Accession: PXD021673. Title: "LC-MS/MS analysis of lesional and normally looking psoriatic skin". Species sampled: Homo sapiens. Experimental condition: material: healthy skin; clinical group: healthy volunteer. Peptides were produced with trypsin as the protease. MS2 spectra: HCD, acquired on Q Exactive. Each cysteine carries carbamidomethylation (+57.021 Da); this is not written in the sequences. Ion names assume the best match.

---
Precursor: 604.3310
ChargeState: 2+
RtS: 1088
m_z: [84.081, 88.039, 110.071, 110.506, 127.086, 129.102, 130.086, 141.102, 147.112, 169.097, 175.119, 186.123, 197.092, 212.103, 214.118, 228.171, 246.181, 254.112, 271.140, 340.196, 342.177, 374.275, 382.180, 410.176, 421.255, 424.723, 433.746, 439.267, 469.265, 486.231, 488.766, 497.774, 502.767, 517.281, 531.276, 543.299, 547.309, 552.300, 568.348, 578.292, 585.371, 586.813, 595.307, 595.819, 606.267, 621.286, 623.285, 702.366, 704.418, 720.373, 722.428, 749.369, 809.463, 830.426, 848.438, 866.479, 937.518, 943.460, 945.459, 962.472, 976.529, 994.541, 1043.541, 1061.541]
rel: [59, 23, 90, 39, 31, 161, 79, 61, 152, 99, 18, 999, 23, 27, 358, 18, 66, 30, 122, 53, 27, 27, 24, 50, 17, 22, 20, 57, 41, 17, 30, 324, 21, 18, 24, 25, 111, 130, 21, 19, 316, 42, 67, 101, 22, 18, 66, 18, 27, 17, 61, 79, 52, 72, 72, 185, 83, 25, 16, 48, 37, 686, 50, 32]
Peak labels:
y1: 147.112
y2: 246.181
y3: 374.275
y5: 585.371
y6: 722.428
y7: 809.463
y8: 866.479
y8++: 433.746
y9: 937.518
y9++: 469.265
y10: 994.541
y10++: 497.774
y11++: 547.309
b2: 214.118
b3: 271.140
b4: 342.177
b6: 486.231
b7: 623.285
b10: 962.472
b11: 1061.541
b11++: 531.276
y1-H2O: 129.102
y1-NH3: 130.086
y2-H2O: 228.171
y5-NH3: 568.348
y10-H2O: 976.529
y10-H2O++: 488.766
b2-NH3: 197.092
b3-NH3: 254.112
b7-NH3: 606.267
b10-NH3: 945.459
b11-H2O: 1043.541
a2: 186.123
parent-NH3++: 595.819
int PN: 212.103
int PNK: 340.196
int PNKV: 439.267
immonium K-NH3: 84.081
immonium H: 110.071
Ranked matches: {"NVGAGSHPNKVK": "very high, 99%"}
Modifications: none; Chemical formula: C51H86N18O16; Theoretical neutral mass: 1206.6469 Da; Error: +0.4 ppm; Share of listed intensity explained: 82%; Backbone bonds with an ion: 10 of 11; Protein: Filamin-A (FLNA, P21333); Protein positions: 762-773; Precursor neutral mass: 1206.647 Da; Residues whose order the peaks leave open: P8-N9